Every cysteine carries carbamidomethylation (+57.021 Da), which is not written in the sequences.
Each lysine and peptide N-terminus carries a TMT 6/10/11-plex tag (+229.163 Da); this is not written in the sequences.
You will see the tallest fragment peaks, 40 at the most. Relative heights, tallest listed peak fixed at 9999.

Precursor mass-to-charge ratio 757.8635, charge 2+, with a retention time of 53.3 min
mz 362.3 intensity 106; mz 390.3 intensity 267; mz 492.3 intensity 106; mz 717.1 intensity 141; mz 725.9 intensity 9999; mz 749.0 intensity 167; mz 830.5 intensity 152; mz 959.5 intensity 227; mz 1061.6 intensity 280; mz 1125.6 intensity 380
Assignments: 362.3 (a1), 390.3 (b1), 830.5 (b5), 959.5 (b6), 1125.6 (y9)
Best hit: CPTLEQ(deam)YAM(ox)R, moderate, 80%

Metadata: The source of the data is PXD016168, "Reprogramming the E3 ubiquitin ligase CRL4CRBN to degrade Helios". The sample was taken from Homo sapiens. Sample details: run type: fraction series; strain: Jurkat; material: cells; health: T-cell acute lymphoblastic leukemia cell line; time: 4 hours; tmt channels: vehicle (DMSO) x3, ALV1 1 µM, ALV2 1 µM; fraction: 22. Digestion enzyme: trypsin. Instrument and fragmentation method: Orbitrap Fusion Lumos, CID. Fragments were measured at unit resolution, so match them within 0.5 m/z.